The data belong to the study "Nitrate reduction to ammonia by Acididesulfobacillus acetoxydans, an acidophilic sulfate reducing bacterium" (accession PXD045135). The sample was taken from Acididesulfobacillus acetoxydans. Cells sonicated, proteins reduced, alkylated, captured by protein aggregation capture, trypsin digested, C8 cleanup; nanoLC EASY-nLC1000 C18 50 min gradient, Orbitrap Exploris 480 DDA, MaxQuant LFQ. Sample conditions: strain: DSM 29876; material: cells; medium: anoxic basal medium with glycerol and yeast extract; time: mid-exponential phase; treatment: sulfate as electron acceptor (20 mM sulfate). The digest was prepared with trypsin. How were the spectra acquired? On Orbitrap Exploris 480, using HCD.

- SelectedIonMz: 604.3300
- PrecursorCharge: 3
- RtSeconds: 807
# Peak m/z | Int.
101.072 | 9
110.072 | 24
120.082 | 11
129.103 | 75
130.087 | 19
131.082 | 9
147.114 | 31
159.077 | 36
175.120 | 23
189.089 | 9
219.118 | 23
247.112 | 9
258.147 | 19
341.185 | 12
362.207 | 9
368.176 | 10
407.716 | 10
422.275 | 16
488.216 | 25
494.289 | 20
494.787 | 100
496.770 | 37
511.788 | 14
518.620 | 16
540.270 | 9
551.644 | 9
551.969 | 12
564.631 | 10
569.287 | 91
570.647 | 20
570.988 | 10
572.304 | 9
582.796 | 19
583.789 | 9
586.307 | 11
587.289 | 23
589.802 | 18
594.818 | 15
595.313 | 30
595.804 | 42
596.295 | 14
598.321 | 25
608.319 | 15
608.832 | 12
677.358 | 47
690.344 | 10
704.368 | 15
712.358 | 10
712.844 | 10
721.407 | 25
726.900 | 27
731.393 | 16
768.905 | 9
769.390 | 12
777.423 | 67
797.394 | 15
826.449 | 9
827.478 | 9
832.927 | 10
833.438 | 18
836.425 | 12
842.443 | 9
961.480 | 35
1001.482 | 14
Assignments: 129.10 is y1-H2O, 777.42 is y13++, 677.36 is y11++, 159.08 is b2, 147.11 is y1, 595.31 is b6, 726.90 is y12++, 598.32 is prec-H2O+++, 110.07 is imm H, 570.65 is y15+++, 130.09 is y1-NH3, 258.15 is b3, 422.28 is y7++, 518.62 is y13+++, 341.19 is b4-H2O, 608.83 is y10++, 832.93 is b15++, 712.36 is b13++, 551.64 is y14+++, 768.91 is y13-NH3++, 131.08 is a2
Putative peptide: TGVTVHDEEARDILKK [99%]
Formula: C77H131N23O27 | Calculated monoisotopic mass: 1809.9585 Da | Error: +5.3 ppm | Share of listed intensity explained: 39% | Cleavages seen: 9 of 15 | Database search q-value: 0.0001 | Source protein: Trimethylamine methyltransferase MttB (DEACI_1268, A0A8S0Y2C3) | Position in protein: 37-52 | Protein's organism: Acididesulfobacillus acetoxydans | Neutral mass: 1809.968 Da | Residues the ladder does not order: D7-E9, A10-I13, L14-K15